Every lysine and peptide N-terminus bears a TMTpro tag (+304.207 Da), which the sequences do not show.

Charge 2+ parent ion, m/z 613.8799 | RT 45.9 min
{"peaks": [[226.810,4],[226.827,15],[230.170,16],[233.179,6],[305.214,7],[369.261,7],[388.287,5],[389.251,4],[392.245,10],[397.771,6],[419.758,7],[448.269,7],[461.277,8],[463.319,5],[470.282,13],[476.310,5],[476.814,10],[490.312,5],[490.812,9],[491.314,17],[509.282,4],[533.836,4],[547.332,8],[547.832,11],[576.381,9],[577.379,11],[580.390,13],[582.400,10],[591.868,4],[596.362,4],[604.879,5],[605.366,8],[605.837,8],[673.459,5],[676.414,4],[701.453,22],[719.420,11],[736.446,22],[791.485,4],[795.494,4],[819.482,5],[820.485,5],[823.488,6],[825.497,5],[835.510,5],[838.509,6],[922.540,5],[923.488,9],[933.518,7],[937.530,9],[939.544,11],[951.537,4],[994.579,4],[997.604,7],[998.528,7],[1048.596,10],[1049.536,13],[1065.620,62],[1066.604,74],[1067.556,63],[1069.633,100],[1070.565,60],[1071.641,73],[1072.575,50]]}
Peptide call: SVPLHTLR (0.99)
Mods: only the fixed ones | Formula: C49[13C]7H96N14[15N]2O14 | Matched intensity: 17% | Bonds covered: 5 of 7 | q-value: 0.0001 | Protein: Small ribosomal subunit protein uS3 (rpsC, Q6MJ20) | Organism: Bdellovibrio bacteriovorus | Residues whose order the peaks leave open: P3-L4, L7-R8
Annotated peaks: {"389.25": "y3", "736.45": "y6", "835.51": "y7", "392.25": "b1", "491.31": "b2", "701.45": "b4", "838.51": "b5", "419.76": "b5 2+", "470.28": "b6 2+", "509.28": "y4-NH3", "719.42": "y6-NH3", "461.28": "b6-H2O 2+", "463.32": "a2", "673.46": "a4", "604.88": "precursor-H2O 2+", "605.37": "precursor-NH3 2+", "305.21": "tag ion"}

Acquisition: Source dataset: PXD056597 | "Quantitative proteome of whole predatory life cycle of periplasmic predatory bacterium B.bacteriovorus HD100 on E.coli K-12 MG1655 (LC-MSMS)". Biological source: Bdellovibrio bacteriovorus HD100. Sample details: strain: HD100 and K-12 MG1655; material: cell pellet; genotype: wild type; medium: Ca/HEPES buffer. Cleavage enzyme: trypsin. Acquired on Orbitrap Fusion Lumos.